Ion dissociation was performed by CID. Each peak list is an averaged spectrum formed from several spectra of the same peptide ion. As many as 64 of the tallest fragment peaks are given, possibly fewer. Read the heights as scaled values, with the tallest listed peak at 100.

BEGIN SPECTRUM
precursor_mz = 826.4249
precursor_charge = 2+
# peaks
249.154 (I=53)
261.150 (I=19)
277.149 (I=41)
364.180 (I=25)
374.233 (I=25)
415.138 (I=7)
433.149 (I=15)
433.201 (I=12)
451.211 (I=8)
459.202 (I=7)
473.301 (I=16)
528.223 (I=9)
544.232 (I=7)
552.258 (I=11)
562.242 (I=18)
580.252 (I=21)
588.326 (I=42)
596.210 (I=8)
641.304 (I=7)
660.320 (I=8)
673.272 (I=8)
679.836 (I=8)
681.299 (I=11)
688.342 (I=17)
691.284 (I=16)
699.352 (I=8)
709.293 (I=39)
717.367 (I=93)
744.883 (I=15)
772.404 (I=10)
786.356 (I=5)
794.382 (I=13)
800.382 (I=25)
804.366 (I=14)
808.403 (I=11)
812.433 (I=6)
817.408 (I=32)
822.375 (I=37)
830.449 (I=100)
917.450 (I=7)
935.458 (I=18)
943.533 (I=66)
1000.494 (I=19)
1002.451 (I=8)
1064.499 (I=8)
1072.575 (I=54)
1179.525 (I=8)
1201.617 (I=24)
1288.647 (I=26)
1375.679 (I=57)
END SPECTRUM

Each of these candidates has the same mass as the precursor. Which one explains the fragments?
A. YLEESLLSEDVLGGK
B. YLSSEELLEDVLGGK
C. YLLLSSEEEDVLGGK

(B)

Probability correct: 99%
Annotated peaks:
- a2+, 249.154
- y3+, 261.150
- b2+, 277.149
- b3+, 364.180
- y4+, 374.233
- int(SSEE), 433.149
- b4-H2O+, 433.201
- b4+, 451.211
- int(SEEL), 459.202
- y5+, 473.301
- a5+, 552.258
- b5-H2O+, 562.242
- b5+, 580.252
- y6+, 588.326
- a6+, 681.299
- y13++, 688.342
- b6-H2O+, 691.284
- y7-H2O+, 699.352
- b6+, 709.293
- y7+, 717.367
- y14++, 744.883
- a7+, 794.382
- b7-H2O+, 804.366
- y8-H2O+, 812.433
- precursor-H2O++, 817.408
- b7+, 822.375
- y8+, 830.449
- b8-H2O+, 917.450
- b8+, 935.458
- y9+, 943.533
- b9+, 1064.499
- y10+, 1072.575
- b10+, 1179.525
- y11+, 1201.617
- y12+, 1288.647
- y13+, 1375.679